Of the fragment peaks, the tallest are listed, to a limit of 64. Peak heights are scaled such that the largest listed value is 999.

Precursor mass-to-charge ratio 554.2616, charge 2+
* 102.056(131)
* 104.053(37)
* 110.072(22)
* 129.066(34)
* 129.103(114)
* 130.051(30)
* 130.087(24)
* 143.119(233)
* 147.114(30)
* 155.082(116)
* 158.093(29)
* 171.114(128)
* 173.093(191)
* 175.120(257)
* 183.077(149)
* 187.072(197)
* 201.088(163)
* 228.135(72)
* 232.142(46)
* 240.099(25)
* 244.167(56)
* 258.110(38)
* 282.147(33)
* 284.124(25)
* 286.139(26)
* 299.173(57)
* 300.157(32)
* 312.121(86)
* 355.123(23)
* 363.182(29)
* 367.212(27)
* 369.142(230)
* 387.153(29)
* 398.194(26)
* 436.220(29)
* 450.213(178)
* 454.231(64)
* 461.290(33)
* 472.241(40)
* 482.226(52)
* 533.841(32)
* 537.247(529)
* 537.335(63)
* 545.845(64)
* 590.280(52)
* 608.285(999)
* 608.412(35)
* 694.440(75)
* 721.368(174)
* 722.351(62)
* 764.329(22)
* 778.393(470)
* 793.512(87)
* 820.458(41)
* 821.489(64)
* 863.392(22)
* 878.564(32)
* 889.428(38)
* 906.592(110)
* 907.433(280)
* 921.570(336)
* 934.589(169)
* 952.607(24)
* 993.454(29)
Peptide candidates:
1) EAEGLASSMGR, confident
Mass error: +5.4 ppm; Intensity explained: 70%; Bond coverage: 9 of 10; Order not fixed by the main ion series: E1-A2
What each peak is: 102.056 [a1+]; 104.053 [immonium M]; 143.119 [int(GL-CO)]; 158.093 [y1-NH3+]; 171.114 [int(GL)]; 173.093 [a2+]; 175.120 [y1+]; 183.077 [b2-H2O+]; 187.072 [int(EG)]; 201.088 [b2+]; 232.142 [y2+]; 240.099 [int(AEG-H2O)]; 258.110 [int(AEG)]; 282.147 [int(EGL-H2O)]; 300.157 [int(EGL)]; 312.121 [b3-H2O+]; 363.182 [y3+]; 369.142 [b4-H2O+]; 387.153 [b4+]; 450.213 [y4+]; 482.226 [b5-H2O+]; 537.247 [y5+]; 590.280 [y6-H2O+]; 608.285 [y6+]; 721.368 [y7+]; 778.393 [y8+]; 889.428 [y9-H2O+]; 907.433 [y9+]

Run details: Experimental condition: material: cells; genotype: wild type; treatment: electron donor: ethanol; dose: 20 mM; medium: sulfate basal medium with cobalt and vitamin B12; time: mid-exponential phase. Enzymatic digestion was performed using trypsin. Instrument: Orbitrap Exploris 480; fragmentation: HCD.